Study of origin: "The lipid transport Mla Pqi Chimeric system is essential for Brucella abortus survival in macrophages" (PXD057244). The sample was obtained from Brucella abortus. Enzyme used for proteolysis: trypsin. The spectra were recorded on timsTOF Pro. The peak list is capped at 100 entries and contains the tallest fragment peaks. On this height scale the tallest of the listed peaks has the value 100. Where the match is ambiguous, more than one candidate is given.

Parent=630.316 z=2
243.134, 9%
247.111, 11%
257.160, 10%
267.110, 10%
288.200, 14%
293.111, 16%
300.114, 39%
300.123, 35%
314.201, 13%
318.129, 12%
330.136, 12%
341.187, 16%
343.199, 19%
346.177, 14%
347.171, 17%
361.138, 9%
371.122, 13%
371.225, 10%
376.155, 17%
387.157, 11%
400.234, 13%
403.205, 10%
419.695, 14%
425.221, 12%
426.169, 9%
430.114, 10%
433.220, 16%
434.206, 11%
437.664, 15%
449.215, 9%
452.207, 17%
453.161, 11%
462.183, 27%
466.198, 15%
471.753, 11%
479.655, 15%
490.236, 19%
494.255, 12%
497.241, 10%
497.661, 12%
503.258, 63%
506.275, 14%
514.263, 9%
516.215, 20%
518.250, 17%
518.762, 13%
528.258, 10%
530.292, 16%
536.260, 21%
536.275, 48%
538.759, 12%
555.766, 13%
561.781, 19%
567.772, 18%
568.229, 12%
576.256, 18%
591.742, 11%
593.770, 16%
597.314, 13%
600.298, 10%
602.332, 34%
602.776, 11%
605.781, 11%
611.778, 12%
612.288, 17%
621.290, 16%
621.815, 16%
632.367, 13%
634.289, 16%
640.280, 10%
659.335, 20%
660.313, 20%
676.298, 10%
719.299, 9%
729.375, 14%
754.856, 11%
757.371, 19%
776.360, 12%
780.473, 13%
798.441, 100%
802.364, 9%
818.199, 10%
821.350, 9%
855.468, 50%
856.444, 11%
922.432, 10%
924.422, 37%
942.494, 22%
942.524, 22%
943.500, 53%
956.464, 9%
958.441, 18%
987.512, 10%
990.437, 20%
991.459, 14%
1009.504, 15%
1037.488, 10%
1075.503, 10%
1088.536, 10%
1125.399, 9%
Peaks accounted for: {"b3-H2O": 300.123, "b3": 318.129, "y3-NH3": 330.136, "y3": 347.171, "internal SESG": 361.138, "b5": 462.183, "y10++": 471.753, "y5": 503.258, "y11++": 536.275, "y6": 602.332, "a8": 729.375, "b8": 757.371, "y8": 798.441, "y9": 855.468, "y10": 942.494}
Potential peptides: {"TSESGPVVGVGDR": "very high"}
PTMs: none | Chemical formula: C51H86N16O21 | Intensity explained: 28% | Cleavages seen: 7 of 12 | Species: Brucella abortus | Measured neutral mass: 1258.617 Da | Residues whose order the peaks leave open: T1-S2, P6-V7, G9-V10, G11-R13